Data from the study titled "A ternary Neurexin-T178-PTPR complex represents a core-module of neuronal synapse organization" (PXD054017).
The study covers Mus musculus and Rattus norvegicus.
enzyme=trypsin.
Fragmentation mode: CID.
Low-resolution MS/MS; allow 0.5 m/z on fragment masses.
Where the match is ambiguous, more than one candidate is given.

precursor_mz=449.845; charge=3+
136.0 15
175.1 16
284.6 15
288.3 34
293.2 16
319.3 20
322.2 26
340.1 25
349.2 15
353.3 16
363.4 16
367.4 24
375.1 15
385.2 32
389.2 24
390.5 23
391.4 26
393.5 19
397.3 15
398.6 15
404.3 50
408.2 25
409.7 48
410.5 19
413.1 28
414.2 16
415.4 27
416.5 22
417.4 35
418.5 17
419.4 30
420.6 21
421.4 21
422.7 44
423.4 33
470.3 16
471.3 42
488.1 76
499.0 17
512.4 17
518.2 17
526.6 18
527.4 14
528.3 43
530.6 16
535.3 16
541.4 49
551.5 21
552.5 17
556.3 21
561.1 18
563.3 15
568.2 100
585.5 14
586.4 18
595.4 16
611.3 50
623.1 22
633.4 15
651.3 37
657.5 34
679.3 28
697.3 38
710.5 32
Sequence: SAEEAYEDMM(+15.99)R
Probability: 0.75
Other possibilities: SAEEAYEDM(+15.99)MR (confidence 0.20)
These differ only in where the modification sits.
Observed mass: 1346.513 Da
Peak labels, assuming the first: y4 = 568.2, b5 = 488.1, y5 = 697.3, b6 = 651.3, b3 = 288.3, y2 = 322.2, y1 = 175.1, y9++ = 595.4, immonium Y = 136.0, y5++ = 349.2